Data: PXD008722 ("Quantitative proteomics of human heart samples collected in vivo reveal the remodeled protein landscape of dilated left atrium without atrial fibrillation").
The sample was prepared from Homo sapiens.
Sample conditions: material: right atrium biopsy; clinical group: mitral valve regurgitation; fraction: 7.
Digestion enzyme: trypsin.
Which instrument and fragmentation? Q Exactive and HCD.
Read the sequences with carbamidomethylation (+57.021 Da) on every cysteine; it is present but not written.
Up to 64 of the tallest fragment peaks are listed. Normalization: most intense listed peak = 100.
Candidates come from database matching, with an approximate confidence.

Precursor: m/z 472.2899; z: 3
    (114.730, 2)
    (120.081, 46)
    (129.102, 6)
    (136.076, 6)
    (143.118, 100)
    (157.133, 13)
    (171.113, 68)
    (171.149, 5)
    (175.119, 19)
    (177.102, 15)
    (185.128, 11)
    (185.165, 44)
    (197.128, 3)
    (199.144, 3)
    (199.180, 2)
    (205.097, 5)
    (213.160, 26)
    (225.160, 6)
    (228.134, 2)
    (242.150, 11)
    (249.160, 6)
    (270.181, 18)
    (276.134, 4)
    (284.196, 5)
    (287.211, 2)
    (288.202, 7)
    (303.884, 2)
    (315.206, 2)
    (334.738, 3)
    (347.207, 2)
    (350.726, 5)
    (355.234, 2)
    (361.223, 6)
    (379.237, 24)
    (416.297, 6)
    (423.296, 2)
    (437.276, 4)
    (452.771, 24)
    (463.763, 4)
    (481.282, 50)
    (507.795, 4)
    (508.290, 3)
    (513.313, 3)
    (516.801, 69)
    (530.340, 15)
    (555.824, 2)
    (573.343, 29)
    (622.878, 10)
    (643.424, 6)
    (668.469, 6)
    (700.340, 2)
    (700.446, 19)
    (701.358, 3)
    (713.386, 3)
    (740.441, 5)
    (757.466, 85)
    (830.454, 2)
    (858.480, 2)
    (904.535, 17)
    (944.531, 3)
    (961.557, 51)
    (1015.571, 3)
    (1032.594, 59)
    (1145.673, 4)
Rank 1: AVVLAGFGGLNKLR (confidence 99%)
Formula: C65H111N19O16; Calculated monoisotopic mass: 1413.8456 Da; Precursor mass error: +1.6 ppm; Explained intensity: 91%; Cleavages seen: 12 of 13; Taxon: Homo sapiens; Observed mass: 1413.848 Da; Order not shown by the fragments: A1-V2
Interpreted peaks: a(2) (143.118); y(7) (757.466); y(10)++ (516.801); b(2) (171.113); y(10) (1032.594); y(9) (961.557); y(9)++ (481.282); imm. F (120.081); internal VL-CO (185.165); y(11)++ (573.343); internal VL (213.160); y(7)++ (379.237); y(8)++ (452.771); y(6) (700.446); y(1) (175.119); b(3) (270.181); y(8) (904.535); internal GF-CO (177.102); y(4) (530.340); internal LA-CO (157.133); internal LA (185.128); internal LAG (242.150); y(12)++ (622.878); y(2) (288.202); y(5) (643.424); y(3) (416.297); internal VV-CO (171.149); internal GF (205.097); y(6)++ (350.726); y(7)-NH3 (740.441); internal VLA (284.196); internal AGF (276.134); y(11) (1145.673); y(10)-NH3++ (508.290); internal VV (199.144); y(10)-NH3 (1015.571); y(9)-NH3 (944.531); y(4)-NH3 (513.313); internal LN (228.134); b(12)-NH3++ (555.824)